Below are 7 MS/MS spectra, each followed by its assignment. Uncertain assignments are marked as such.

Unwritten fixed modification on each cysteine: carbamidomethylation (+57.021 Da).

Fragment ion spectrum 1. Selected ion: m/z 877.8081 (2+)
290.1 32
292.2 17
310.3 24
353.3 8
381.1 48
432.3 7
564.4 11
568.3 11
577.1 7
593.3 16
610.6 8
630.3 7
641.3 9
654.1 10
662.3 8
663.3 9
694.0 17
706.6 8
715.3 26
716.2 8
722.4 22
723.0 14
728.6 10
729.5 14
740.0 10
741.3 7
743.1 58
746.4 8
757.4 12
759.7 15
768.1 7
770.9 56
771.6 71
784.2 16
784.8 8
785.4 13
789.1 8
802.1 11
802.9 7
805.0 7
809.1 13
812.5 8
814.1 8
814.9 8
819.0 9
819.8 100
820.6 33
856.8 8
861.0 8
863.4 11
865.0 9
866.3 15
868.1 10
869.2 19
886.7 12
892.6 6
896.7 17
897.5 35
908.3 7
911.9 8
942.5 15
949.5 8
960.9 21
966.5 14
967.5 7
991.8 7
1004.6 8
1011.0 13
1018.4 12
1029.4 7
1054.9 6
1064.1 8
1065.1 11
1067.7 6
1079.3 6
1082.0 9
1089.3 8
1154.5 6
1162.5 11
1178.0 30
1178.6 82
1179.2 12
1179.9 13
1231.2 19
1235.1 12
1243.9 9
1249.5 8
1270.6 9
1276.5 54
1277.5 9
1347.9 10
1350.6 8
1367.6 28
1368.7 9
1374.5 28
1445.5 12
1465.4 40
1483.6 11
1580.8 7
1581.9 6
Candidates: {"DGHAPDS[+79.9663]LS[+79.9663]FYDDR": "99%"}
Modified residues: phosphorylation on S7 and phosphorylation on S9; Formula: C68H97N19O32P2; Monoisotopic mass: 1753.6022 Da; Error: -0.3 ppm
Ion assignments:
| m/z | ion |
|---|---|
| 771.6 | y13-H3PO4(2+) |
| 743.1 | y12-H3PO4(2+) |
| 1276.5 | y10-H3PO4 |
| 381.1 | b4 |
| 1465.4 | b12 |
| 897.5 | y7-H3PO4 |
| 290.1 | y2 |
| 1367.6 | b12-H3PO4 |
| 1374.5 | y10 |
| 715.3 | y5 |
| 292.2 | b3-H2O |
| 593.3 | b6 |
| 1445.5 | y11 |
| 568.3 | y4 |
| 1162.5 | y8 |
| 1368.7 | b12-H3PO4 isotope |
| 662.3 | b7-H3PO4 |
| 716.2 | y5 isotope |
| 353.3 | a4 |
| 630.3 | y9-H2O(2+) |

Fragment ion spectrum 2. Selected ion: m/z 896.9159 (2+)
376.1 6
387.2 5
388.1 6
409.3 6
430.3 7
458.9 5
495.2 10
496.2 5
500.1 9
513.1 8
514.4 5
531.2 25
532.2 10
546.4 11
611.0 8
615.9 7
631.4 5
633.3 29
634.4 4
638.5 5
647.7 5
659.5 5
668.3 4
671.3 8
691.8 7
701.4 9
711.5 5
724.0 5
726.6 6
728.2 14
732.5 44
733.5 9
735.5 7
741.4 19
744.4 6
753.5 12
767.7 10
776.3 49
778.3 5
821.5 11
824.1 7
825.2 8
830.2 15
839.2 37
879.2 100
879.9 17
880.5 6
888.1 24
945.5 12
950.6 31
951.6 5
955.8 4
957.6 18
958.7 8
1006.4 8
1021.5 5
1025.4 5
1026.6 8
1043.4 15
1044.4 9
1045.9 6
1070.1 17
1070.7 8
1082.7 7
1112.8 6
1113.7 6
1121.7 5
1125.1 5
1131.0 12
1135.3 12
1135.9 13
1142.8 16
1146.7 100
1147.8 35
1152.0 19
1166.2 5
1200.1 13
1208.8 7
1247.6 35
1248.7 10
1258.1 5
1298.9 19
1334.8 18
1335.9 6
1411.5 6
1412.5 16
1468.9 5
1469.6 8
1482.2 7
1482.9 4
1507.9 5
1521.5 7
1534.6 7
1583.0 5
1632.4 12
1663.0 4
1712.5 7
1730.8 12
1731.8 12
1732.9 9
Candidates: {"GS[+79.9663]SFSTPVAFVSSGVQR": "65%", "GSS[+79.9663]FSTPVAFVSSGVQR": "30%"}
The doubt is over which residue is modified.
Ion assignments for the first candidate:
| m/z | ion |
|---|---|
| 1146.7 | y11 |
| 879.2 | y8 |
| 732.5 | y7 |
| 1147.8 | y11 isotope |
| 1247.6 | y12 or b12 |
| 950.6 | y9 |
| 633.3 | y6 |
| 888.1 | p-H2O(2+) |
| 741.4 | y14(2+) |
| 1334.8 | y13 or b13 |
| 1043.4 | b10-H2O |
| 546.4 | y5 |
| 733.5 | y7 isotope |
| 1044.4 | b10-H2O isotope |
| 744.4 | b7 |
| 951.6 | y9 isotope |
| 634.4 | y6 isotope |

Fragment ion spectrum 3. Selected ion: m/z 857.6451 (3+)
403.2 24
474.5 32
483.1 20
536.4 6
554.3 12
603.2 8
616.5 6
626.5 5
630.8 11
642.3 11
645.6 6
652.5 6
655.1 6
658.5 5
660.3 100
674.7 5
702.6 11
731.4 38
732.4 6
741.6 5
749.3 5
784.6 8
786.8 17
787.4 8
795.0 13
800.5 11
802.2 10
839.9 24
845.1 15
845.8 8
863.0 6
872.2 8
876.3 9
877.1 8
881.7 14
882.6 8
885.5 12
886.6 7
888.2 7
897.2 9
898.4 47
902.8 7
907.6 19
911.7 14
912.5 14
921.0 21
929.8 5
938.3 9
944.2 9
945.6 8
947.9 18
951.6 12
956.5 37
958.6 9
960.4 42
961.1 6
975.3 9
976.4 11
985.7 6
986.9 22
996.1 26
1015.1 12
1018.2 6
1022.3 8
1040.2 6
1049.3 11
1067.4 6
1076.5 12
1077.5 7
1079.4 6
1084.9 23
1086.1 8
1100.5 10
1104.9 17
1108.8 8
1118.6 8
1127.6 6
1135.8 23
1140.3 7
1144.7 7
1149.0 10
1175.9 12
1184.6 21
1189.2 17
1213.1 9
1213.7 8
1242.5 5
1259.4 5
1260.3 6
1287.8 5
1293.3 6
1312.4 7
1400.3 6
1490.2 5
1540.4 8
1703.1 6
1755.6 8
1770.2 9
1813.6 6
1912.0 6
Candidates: {"S[+79.9663]IDGGAATES[+79.9663]M[+15.9949]DGGDGGDAAGEAGAAGK": "50%", "SIDGGAAT[+79.9663]ES[+79.9663]M[+15.9949]DGGDGGDAAGEAGAAGK": "35%"}
The doubt is over which residue is modified.
Ion assignments for the first candidate:
| m/z | ion |
|---|---|
| 660.3 | y8 |
| 960.4 | y21(2+) |
| 731.4 | y9 |
| 956.5 | b20(2+) |
| 474.5 | y6 |
| 996.1 | y22(2+) |
| 403.2 | y5 |
| 1084.9 | b23(2+) |
| 1135.8 | b26-H3PO4(2+) |
| 986.9 | y22-H2O(2+) |
| 921.0 | b19(2+) |
| 1184.6 | b26(2+) |
| 483.1 | b6-H3PO4 |
| 907.6 | b20-H3PO4(2+) |
| 845.1 | y19(2+) |
| 911.7 | y21-H3PO4(2+) or b19-H2O(2+) |
| 885.5 | b18(2+) |
| 554.3 | b7-H3PO4 |
| 951.6 | y21-H2O(2+) or b10-H3PO4 |
| 1049.3 | b10 or b22(2+) |
| 630.8 | y16(2+) |
| 642.3 | y8-H2O |
| 1149.0 | b25(2+) |
| 802.2 | y10 |
| 1213.1 | b27(2+) |
| 876.3 | b18-H2O(2+) |
| 872.2 | b19-H3PO4(2+) |
| 603.2 | y7 |
| 1540.4 | b15 |
| 1293.3 | b12-H2O |
| 1813.6 | b20-H3PO4 |
| 1079.4 | y25-H2O(2+) |
| 732.4 | y9 isotope |
| 1242.5 | y16-H2O |

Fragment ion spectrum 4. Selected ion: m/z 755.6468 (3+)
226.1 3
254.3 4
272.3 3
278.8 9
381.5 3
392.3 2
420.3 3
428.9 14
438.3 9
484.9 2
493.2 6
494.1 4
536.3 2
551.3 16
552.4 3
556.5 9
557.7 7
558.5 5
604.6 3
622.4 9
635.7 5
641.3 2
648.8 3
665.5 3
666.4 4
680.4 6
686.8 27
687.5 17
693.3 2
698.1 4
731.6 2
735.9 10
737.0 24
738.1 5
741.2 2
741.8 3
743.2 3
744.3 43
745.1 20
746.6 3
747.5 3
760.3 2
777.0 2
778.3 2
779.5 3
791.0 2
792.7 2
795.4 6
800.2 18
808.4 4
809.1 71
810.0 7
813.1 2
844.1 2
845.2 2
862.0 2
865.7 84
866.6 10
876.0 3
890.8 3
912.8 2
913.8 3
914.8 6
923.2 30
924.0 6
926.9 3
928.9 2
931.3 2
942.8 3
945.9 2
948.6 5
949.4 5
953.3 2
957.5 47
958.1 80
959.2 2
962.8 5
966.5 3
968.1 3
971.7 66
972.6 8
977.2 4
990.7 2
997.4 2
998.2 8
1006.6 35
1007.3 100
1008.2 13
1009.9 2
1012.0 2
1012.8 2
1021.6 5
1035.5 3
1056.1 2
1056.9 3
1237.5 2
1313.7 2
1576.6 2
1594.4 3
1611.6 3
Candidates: {"GPVS[+79.9663]DLEDEEEEGQDAGRPR": "99%"}
Modified residues: phosphorylation on S4; Formula: C87H138N27O42P; Monoisotopic mass: 2263.9230 Da; Error: -2.0 ppm
Ion assignments:
| m/z | ion |
|---|---|
| 1007.3 | y18-H3PO4(2+) |
| 865.7 | y15(2+) |
| 809.1 | y14(2+) |
| 957.5 | y17-H3PO4(2+) |
| 744.3 | y13(2+) |
| 1006.6 | y17(2+) |
| 923.2 | y16(2+) |
| 686.8 | y12(2+) |
| 737.0 | y19(3+) |
| 800.2 | y14-H2O(2+) or y14-NH3(2+) |
| 551.3 | b6-H3PO4 |
| 428.9 | y8(2+) |
| 278.8 | y5(2+) |
| 556.5 | y5 |
| 622.4 | y11(2+) |
| 438.3 | b5-H3PO4 |
| 557.7 | y10(2+) |
| 795.4 | b8-H3PO4 |
| 680.4 | b7-H3PO4 |
| 948.6 | b18-H3PO4(2+) |
| 552.4 | b6-H3PO4 isotope |
| 272.3 | y2 |
| 1611.6 | b15-H3PO4 |
| 890.8 | b16(2+) |
| 226.1 | a3 |
| 778.3 | b7 |
| 536.3 | b5 |

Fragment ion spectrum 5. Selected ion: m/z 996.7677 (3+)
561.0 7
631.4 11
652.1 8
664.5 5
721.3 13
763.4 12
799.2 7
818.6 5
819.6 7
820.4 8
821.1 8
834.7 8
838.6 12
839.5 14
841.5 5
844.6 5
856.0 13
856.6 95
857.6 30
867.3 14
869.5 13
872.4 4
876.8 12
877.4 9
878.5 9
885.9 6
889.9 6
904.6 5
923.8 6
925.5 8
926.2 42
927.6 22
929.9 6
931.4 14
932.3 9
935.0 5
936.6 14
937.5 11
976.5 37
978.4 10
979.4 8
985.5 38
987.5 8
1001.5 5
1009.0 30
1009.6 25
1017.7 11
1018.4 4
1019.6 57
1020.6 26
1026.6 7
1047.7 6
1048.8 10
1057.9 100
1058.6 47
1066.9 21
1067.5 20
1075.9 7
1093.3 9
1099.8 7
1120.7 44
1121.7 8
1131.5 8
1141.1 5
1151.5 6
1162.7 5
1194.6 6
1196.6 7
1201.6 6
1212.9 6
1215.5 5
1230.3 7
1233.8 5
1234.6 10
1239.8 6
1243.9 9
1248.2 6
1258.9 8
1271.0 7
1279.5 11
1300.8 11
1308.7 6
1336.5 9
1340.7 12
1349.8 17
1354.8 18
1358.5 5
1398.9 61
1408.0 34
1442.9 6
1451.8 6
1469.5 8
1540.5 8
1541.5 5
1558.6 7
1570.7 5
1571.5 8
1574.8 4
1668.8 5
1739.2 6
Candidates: {"[+42.0106]-S[+79.9663]DHEVETFESADAGASLTYPQQAGTVR": "80%", "[+42.0106]-SDHEVET[+79.9663]FESADAGASLTYPQQAGTVR": "15%"}
The doubt is over which residue is modified.
Ion assignments for the first candidate:
| m/z | ion |
|---|---|
| 1057.9 | b19-H2O(2+) |
| 856.6 | y8 |
| 1398.9 | b26-H2O(2+) |
| 1019.6 | y9 |
| 1120.7 | y10 |
| 926.2 | b17-H2O(2+) |
| 985.5 | b18(2+) |
| 976.5 | b18-H2O(2+) |
| 1408.0 | b26(2+) |
| 857.6 | y8 isotope |
| 1020.6 | y9 isotope |
| 927.6 | y26(3+) |
| 1066.9 | b20-H3PO4(2+) or b19(2+) |
| 1067.5 | b8 |
| 1354.8 | b11 |
| 936.6 | b18-H3PO4(2+) |
| 839.5 | y8-NH3 |
| 721.3 | b6-H3PO4 |
| 869.5 | b16-H2O(2+) |
| 838.6 | y8-H2O |
| 1279.5 | b23(2+) |
| 631.4 | y6 |
| 878.5 | b16(2+) |
| 1336.5 | b11-H2O |
| 1243.9 | b22(2+) |
| 1258.9 | b24-H3PO4(2+) |
| 1121.7 | y10 isotope |
| 1540.5 | b13 |
| 1469.5 | b12 |
| 1230.3 | b23-H3PO4(2+) |
| 561.0 | y10(2+) |
| 1196.6 | b9 |
| 1194.6 | b22-H3PO4(2+) |
| 885.9 | b17-H3PO4(2+) |
| 1233.8 | y11 |
| 1570.7 | b15-H3PO4 |
| 1541.5 | b13 isotope |
| 935.0 | b17(2+) |
| 1668.8 | b15 |

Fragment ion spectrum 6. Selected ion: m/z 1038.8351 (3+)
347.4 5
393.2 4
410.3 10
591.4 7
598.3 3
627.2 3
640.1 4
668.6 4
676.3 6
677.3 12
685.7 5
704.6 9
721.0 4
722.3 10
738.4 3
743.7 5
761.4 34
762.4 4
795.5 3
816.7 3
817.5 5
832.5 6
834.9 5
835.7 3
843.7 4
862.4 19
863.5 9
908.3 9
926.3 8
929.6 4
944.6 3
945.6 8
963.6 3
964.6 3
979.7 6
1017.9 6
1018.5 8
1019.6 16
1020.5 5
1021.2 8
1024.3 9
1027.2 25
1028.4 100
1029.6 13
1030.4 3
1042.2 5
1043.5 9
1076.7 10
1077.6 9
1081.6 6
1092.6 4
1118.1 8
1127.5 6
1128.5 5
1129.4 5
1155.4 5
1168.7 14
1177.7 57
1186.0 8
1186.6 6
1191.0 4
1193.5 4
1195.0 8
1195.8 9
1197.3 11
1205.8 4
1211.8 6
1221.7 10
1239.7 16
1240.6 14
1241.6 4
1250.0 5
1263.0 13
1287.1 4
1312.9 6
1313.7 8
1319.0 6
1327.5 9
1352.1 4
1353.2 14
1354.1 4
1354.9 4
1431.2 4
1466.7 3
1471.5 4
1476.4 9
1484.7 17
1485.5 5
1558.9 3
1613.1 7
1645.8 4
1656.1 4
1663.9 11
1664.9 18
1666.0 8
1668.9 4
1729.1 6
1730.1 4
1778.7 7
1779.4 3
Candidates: {"T[+79.9663]WSGDVSTQPPTNPTLLYTLTGLEDSLK": "35%", "TWS[+79.9663]GDVSTQPPTNPTLLYTLTGLEDSLK": "30%", "TWSGDVSTQPPT[+79.9663]NPTLLYTLTGLEDSLK": "15%", "TWSGDVS[+79.9663]TQPPTNPTLLYTLTGLEDSLK": "5%"}
The doubt is over which residue is modified.
Ion assignments for the first candidate:
| m/z | ion |
|---|---|
| 1028.4 | y19-H2O(2+) or y19-NH3(2+) |
| 1177.7 | b21(2+) |
| 761.4 | y7 |
| 862.4 | y8 |
| 1664.9 | b16-H3PO4 |
| 1484.7 | b27(2+) |
| 1239.7 | y11 |
| 1168.7 | b21-H2O(2+) |
| 1240.6 | y11 isotope |
| 1263.0 | b23(2+) |
| 677.3 | y12(2+) or b13-H3PO4(2+) |
| 1197.3 | b22-H2O(2+) |
| 1663.9 | y15 |
| 1221.7 | y11-H2O |
| 1076.7 | y10 |
| 1327.5 | b24(2+) |
| 704.6 | y6 |
| 863.5 | y8 isotope |
| 1024.3 | b9-H2O |
| 1118.1 | b20-H2O(2+) |
| 1195.0 | y22(2+) |
| 1666.0 | b16-H3PO4 isotope |
| 591.4 | y5 |
| 832.5 | y15(2+) |
| 347.4 | y3 |
| 762.4 | y7 isotope |
| 627.2 | b5 |
| 944.6 | b9-H3PO4 |

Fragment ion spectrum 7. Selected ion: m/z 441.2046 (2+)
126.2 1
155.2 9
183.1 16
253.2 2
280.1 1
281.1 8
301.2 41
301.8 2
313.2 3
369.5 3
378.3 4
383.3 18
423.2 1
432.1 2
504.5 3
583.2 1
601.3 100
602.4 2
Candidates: {"S[+79.9663]IPDLEK": "85%"}
Modified residues: phosphorylation on S1; Formula: C35H61N8O16P; Monoisotopic mass: 880.3943 Da; Error: +0.4 ppm
Ion assignments:
| m/z | ion |
|---|---|
| 601.3 | y5 |
| 301.2 | y5(2+) |
| 183.1 | b2-H3PO4 |
| 281.1 | b2 |
| 378.3 | b3 |
| 504.5 | y4 |
| 602.4 | y5 isotope |
| 280.1 | b3-H3PO4 |

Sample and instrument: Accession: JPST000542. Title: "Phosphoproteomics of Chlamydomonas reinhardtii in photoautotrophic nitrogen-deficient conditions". Peptides were generated by digestion with trypsin. MS instrument: LTQ Orbitrap. Expect fragment mass errors of up to 0.5 m/z.